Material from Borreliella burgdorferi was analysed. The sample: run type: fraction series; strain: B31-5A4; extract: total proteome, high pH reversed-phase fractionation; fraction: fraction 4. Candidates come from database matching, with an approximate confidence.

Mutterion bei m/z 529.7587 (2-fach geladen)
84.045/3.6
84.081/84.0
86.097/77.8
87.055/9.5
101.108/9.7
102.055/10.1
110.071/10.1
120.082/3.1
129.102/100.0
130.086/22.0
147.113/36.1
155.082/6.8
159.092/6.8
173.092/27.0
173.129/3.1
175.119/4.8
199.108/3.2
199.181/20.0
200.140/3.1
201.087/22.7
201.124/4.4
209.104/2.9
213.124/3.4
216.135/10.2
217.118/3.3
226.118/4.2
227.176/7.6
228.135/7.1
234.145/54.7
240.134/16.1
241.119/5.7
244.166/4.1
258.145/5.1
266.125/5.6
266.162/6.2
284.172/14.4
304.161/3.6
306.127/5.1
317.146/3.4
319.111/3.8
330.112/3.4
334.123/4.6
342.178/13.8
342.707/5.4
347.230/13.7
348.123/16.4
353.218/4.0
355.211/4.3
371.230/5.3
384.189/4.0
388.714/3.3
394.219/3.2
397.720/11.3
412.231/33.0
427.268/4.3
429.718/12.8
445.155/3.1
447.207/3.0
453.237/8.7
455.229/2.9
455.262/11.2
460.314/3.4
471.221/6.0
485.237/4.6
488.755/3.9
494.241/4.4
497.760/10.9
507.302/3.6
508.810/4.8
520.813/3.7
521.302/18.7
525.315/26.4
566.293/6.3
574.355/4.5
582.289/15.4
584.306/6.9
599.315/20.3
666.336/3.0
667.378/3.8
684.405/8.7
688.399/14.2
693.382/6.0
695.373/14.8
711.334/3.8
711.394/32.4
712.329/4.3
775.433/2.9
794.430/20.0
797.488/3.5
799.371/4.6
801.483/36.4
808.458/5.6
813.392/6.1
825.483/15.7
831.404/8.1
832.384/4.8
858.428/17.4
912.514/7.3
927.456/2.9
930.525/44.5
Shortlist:
1. AEM[Oxidation]WLGAHK	99%
Molecular formula: C47H71N13O13S | Calculated mass: 1057.5015 Da | Intensity explained: 52% | Bonds covered: 8 of 8 | Residues the ladder does not order: none
Fragment matches:
m/z 84.045: imm. E-H2O
m/z 84.081: imm. K-NH3
m/z 86.097: imm. L/I
m/z 101.108: imm. K
m/z 102.055: imm. E
m/z 110.071: imm. H
m/z 129.102: y1-H2O+
m/z 130.086: y1-NH3+
m/z 147.113: y1+
m/z 159.092: imm. W
m/z 173.092: a2+
m/z 201.087: b2+
m/z 266.125: int GAH
m/z 266.162: y2-H2O+
m/z 284.172: y2+
m/z 330.112: b3-H2O+
m/z 348.123: b3+
m/z 355.211: y3+
m/z 394.219: y4-H2O+
m/z 397.720: y7-CH4SO++
m/z 412.231: y4+
m/z 429.718: y7++
m/z 447.207: int M[Oxidation]WL
m/z 485.237: y8-H2O++
m/z 494.241: y8++
m/z 497.760: precursor-CH4SO++
m/z 525.315: y5+
m/z 711.394: y6+
m/z 794.430: y7-CH4SO+
m/z 858.428: y7+